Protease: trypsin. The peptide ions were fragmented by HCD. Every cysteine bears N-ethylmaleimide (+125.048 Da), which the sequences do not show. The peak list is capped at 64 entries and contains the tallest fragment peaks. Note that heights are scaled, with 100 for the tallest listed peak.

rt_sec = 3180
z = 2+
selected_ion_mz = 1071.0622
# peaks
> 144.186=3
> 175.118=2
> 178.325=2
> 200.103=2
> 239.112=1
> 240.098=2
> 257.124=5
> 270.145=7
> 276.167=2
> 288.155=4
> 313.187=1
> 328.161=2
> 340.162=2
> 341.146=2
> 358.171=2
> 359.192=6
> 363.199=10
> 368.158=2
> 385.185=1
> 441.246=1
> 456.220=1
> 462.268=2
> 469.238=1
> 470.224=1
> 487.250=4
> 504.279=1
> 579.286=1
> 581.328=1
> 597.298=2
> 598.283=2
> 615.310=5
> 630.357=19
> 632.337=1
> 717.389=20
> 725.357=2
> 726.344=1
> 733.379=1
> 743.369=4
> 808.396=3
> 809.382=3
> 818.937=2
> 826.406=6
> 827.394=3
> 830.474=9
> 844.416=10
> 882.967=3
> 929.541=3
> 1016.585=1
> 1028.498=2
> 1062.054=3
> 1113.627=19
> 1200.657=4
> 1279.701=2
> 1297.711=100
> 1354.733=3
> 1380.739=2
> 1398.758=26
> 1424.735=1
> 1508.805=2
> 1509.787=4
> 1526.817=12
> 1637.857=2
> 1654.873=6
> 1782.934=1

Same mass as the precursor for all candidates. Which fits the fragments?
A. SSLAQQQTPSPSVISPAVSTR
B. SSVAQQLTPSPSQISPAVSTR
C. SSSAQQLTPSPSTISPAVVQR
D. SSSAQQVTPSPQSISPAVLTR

It is A, SSLAQQQTPSPSVISPAVSTR. Tally of matched b and y ions: 23 for A, 8 for B, 1 for C and 2 for D.

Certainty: almost certain
Ions assigned: 175.12 [y(1)], 200.10 [int. AQ], 257.12 [int. QQ], 270.15 [b(3)-H2O], 276.17 [y(2)], 288.16 [b(3)], 313.19 [int. LAQ], 328.16 [int. AQQ], 340.16 [int. QQT-H2O], 358.17 [int. QQT], 359.19 [b(4)], 363.20 [y(3)], 385.19 [int. QQQ], 441.25 [int. LAQQ], 456.22 [int. AQQQ], 462.27 [y(4)], 469.24 [b(5)-H2O], 470.22 [b(5)-NH3], 487.25 [b(5)], 581.33 [int. PSPSVI], 597.30 [b(6)-H2O], 598.28 [b(6)-NH3], 615.31 [b(6)], 630.36 [y(6)], 717.39 [y(7)], 725.36 [b(7)-H2O], 726.34 [b(7)-NH3], 743.37 [b(7)], 818.94 [y(16)-H2O++], 826.41 [b(8)-H2O], 827.39 [b(8)-NH3], 830.47 [y(8)], 844.42 [b(8)], 882.97 [y(17)-H2O++], 929.54 [y(9)], 1028.50 [b(10)], 1062.05 [parent-H2O++], 1113.63 [y(11)], 1200.66 [y(12)], 1279.70 [y(13)-H2O], 1297.71 [y(13)], 1380.74 [y(14)-H2O], 1398.76 [y(14)], 1424.74 [b(14)], 1508.81 [y(15)-H2O], 1509.79 [y(15)-NH3], 1526.82 [y(15)], 1637.86 [y(16)-NH3], 1654.87 [y(16)], 1782.93 [y(17)]